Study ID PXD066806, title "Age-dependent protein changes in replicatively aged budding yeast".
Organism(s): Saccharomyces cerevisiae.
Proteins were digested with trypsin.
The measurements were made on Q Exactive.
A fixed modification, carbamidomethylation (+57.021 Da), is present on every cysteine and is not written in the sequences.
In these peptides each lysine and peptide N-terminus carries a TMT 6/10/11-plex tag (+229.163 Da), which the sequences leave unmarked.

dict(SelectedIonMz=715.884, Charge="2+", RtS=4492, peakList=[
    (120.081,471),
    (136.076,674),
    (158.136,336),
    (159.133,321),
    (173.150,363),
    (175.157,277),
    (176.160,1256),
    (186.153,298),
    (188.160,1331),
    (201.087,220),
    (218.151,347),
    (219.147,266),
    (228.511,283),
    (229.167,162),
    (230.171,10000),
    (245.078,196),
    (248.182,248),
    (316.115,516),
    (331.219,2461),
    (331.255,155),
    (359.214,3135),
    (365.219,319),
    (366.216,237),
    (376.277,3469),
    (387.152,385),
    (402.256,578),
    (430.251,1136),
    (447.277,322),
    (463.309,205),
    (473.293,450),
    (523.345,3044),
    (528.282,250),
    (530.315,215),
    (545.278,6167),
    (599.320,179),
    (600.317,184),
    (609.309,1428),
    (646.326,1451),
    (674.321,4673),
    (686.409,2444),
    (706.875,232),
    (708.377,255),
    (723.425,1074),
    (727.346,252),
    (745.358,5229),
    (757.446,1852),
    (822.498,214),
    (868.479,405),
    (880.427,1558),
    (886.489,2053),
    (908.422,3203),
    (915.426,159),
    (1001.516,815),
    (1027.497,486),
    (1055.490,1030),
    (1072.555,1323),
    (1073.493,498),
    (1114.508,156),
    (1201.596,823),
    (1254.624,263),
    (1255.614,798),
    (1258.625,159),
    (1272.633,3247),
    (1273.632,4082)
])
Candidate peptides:
1. EADEAYFK - 99%
Modifications: only the fixed ones
Calculated mass: 1429.7495 Da
Intensity explained: 74%
Cleavages seen: 7 of 7
Protein: Fructose-bisphosphate aldolase (FBA1, P14540)
Observed mass: 1429.753 Da
Termini: one end was not made by the enzyme
Residues whose order the peaks leave open: none
Ion assignments:
230.171 intact tag
545.278 b3
745.358 b5
674.321 b4
376.277 y1
908.422 b6
359.214 b1
523.345 y2
331.219 a1
686.409 y3
886.489 y5
757.446 y4
880.427 a6
646.326 a4
1072.555 y7
430.251 b2
1055.490 b7
1001.516 y6
136.076 imm(Y)
402.256 a2
316.115 int. ADE
1027.497 a7
120.081 imm(F)
868.479 y5-H2O
387.152 int. ADEA
727.346 b5-H2O
706.875 precursor-H2O++
201.087 int. EA
245.078 int. DE